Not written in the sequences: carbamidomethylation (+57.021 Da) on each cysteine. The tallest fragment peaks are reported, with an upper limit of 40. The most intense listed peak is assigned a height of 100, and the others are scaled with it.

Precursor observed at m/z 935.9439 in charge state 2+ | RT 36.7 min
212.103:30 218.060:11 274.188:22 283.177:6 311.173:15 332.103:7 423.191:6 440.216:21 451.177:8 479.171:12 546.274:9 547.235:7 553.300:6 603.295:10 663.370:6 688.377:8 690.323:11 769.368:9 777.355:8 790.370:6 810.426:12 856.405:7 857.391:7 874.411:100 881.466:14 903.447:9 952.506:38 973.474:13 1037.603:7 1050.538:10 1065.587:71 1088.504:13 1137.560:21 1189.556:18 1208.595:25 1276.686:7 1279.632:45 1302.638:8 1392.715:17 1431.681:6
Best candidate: GCNFIAASFIQSADDVR, probability 0.99
Modified residues: only the fixed ones
Elemental formula: C80H123N23O27S
Calculated mass: 1869.8679 Da
Precursor mass error: +2.8 ppm
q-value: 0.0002
Neutral mass: 1869.873 Da
Peak annotations: 1279.632 y12 | 1208.595 y11 | 274.188 y2 | 1137.560 y10 | 1392.715 y13 | 479.171 b4 | 218.060 b2 | 903.447 y8 | 451.177 a4 | 332.103 b3 | 790.370 y7

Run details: Sample details: organism: Plasmodium falciparum; strain: NF54; extract: streptavidin pull-down of biotinylated proteins; method: nanoLC-MS/MS Orbitrap Exploris 480 DDA positive mode. Protein cleavage by trypsin. Fragmentation: HCD.